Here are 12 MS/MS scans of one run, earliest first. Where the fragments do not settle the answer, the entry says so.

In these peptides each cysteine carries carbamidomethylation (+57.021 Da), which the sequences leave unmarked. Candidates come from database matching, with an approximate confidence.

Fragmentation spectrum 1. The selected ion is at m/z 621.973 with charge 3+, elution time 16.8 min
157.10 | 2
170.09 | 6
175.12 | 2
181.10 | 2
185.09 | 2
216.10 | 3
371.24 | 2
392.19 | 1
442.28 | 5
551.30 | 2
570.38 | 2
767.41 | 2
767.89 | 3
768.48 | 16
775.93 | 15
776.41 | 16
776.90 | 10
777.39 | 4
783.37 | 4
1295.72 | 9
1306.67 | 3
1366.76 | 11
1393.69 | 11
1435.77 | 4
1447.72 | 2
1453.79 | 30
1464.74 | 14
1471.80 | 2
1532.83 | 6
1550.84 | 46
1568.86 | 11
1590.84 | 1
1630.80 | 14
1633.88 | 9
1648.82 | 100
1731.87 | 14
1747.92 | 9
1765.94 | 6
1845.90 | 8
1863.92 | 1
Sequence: GGTPSASTRNS[+79.9663]PTKAPVR
Match confidence: 85%
Close rivals: GGTPSAST[+79.9663]RNSPTKAPVR - 10%; GGTPSAS[+79.9663]TRNSPTKAPVR - 5%
The peaks do not settle the modification site.
Matched intensity: 74%
Protein match: Dihydropyrimidinase-related protein 3 (LOC113063822, A0A6P6LZU9)
Position in protein: 512-529
Neutral mass: 1862.897 Da
Matched peaks (first sequence):
internal PS-CO 157.10
y1 175.12
internal PS 185.09
b3 216.10
y3 371.24
y4 442.28
y5 570.38
y7 768.48
y15-H3PO4(2+) 775.93
y12-H3PO4 1295.72
y11 1306.67
y13-H3PO4 1366.76
y12 1393.69
y13-NH3 1447.72
y14-H3PO4 1453.79
y13 1464.74
y15-H3PO4 1550.84
y15-H2O 1630.80
y15 1648.82
y16-H2O 1731.87
precursor 1863.92

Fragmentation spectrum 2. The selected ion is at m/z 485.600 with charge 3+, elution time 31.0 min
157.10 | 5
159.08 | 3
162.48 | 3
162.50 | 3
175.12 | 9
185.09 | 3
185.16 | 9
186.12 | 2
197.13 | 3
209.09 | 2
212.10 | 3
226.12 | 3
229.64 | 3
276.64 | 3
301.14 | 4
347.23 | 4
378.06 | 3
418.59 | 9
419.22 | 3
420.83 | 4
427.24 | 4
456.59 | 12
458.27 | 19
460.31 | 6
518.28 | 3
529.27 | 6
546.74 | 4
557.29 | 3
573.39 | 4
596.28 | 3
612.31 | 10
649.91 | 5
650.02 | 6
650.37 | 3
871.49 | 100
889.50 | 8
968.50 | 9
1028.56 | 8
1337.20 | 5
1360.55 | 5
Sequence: SPNKPDENIITVK
Match confidence: 90%
Matched intensity: 14%
Protein match: non-specific serine/threonine protein kinase (ttbk2b, A0A6P6RN00)
Position in protein: 657-669
Neutral mass: 1453.778 Da
Matched peaks:
a2 157.10
b2 185.09
y3 347.23
y12(3+) 456.59
y4 460.31
y5 573.39
y9 1028.56

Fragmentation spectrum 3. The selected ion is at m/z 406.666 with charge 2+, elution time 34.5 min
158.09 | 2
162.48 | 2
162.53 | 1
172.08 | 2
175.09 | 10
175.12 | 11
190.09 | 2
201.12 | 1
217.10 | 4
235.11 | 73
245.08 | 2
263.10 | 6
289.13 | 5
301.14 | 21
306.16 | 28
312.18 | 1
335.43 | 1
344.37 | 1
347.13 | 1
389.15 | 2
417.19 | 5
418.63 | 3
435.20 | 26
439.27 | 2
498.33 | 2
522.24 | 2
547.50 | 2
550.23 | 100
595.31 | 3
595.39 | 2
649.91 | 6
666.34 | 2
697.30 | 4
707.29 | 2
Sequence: no peptide assigned
Neutral mass: 811.317 Da

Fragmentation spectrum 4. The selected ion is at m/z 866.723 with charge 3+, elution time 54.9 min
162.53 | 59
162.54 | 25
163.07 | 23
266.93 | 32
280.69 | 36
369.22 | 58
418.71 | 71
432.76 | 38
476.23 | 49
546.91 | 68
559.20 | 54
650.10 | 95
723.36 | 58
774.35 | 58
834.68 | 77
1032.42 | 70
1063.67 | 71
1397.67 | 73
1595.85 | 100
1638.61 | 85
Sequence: not identified
Neutral mass: 2597.147 Da

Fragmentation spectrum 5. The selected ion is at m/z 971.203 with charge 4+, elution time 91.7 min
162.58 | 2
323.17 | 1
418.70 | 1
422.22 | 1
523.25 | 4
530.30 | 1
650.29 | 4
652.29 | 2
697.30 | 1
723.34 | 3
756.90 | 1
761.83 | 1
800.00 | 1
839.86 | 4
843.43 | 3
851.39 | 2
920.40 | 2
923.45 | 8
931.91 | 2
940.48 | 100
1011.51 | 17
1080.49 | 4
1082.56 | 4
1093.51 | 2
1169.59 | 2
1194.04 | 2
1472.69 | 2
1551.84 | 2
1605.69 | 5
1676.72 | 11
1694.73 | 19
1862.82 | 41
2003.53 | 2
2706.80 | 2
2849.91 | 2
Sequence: none found
Neutral mass: 3880.783 Da

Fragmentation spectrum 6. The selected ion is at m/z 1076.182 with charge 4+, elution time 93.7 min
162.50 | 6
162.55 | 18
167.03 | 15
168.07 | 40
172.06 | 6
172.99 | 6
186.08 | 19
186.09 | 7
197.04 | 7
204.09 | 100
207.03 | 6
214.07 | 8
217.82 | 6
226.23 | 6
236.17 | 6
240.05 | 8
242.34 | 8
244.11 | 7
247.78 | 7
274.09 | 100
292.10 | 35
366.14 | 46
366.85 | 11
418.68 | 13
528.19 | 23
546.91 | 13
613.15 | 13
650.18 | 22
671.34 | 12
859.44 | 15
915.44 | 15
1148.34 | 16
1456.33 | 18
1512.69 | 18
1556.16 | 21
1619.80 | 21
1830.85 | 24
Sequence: none found
Neutral mass: 4300.699 Da

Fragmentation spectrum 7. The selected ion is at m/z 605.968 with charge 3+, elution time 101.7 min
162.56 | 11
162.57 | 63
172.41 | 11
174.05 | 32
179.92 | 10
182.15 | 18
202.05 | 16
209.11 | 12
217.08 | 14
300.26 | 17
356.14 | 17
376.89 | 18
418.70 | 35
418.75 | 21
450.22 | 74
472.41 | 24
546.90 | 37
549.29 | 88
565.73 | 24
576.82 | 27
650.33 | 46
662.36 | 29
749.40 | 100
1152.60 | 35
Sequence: NNDALHMSLASLVSESK
Match confidence: 90%
Matched intensity: 40%
Protein match: Unconventional myosin-VI (LOC113063486, A0A6P6M0T3)
Position in protein: 614-630
Neutral mass: 1814.882 Da
Matched peaks:
internal HMS 356.14
y4 450.22
y5 549.29
y6 662.36
y7 749.40

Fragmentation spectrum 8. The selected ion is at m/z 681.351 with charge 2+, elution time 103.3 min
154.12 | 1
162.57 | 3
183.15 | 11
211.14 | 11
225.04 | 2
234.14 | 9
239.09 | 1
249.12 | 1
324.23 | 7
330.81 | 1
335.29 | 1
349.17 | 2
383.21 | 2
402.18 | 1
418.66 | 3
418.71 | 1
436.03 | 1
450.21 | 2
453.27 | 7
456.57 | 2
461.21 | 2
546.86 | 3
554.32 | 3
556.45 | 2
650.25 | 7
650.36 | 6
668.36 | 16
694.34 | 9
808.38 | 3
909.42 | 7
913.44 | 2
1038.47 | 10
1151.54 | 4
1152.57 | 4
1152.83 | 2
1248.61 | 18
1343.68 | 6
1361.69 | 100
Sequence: unknown
Neutral mass: 1360.687 Da

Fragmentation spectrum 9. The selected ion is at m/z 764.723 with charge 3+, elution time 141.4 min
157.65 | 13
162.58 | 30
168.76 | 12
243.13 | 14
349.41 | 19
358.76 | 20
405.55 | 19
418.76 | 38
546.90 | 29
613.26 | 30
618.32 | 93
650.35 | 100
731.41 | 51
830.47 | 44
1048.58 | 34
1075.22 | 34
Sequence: EMEQLIELANYQVLSQQQK
Match confidence: 60%
Neutral mass: 2291.147 Da
Matched peaks:
b5-H2O 613.26
y5 618.32
y6 731.41
y7 830.47

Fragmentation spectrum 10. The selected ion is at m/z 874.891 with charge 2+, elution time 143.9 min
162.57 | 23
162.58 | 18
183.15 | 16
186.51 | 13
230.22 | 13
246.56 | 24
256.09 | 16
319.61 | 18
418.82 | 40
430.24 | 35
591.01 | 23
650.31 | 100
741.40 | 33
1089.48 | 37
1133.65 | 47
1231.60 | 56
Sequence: GSEEDPLLS[+79.9663]PVDPWK
Match confidence: 60%
Neutral mass: 1747.767 Da
Matched peaks:
b3-H2O 256.09
y3 430.24
y6 741.40
y10-H3PO4 1133.65
y10 1231.60

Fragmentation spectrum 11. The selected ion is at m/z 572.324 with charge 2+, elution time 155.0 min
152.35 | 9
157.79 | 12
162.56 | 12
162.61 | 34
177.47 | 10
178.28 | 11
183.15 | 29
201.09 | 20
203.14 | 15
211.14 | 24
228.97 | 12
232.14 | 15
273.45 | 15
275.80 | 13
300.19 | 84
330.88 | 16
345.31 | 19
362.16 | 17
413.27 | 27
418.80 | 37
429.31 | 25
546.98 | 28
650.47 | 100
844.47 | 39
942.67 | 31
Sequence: EALLQFAAPLA
Match confidence: 50%
Neutral mass: 1142.633 Da
Matched peaks:
b2 201.09
y2 203.14
y3 300.19
b8 844.47

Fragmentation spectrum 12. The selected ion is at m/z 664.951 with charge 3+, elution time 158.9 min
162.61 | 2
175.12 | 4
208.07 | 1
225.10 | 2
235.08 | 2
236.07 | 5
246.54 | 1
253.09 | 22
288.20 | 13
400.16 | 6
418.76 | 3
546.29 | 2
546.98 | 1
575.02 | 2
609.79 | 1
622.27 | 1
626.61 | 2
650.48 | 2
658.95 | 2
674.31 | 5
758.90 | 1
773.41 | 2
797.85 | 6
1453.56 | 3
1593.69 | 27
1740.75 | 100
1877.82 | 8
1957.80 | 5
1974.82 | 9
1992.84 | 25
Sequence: DHFEACDIHT[+79.9663]VQERR
Match confidence: 80%
Neutral mass: 1991.831 Da
Matched peaks:
y1 175.12
a2 225.10
b2-H2O 235.08
b2 253.09
b3 400.16
y14(3+) 626.61
precursor-H2O(3+) 658.95
y12 1593.69
y13 1740.75
y14 1877.82
precursor 1992.84

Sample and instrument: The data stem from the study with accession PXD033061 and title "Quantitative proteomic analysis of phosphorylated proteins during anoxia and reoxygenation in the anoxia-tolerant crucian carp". Species of origin: Carassius carassius. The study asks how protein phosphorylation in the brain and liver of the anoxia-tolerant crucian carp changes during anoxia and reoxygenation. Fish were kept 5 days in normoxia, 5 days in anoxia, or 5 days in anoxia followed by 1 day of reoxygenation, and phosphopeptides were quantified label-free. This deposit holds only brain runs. Recorded for this sample: material: brain; extract: phosphopeptides (TiO2 enrichment). Protein digestion was performed with trypsin. Measurements were performed with Q Exactive as the instrument.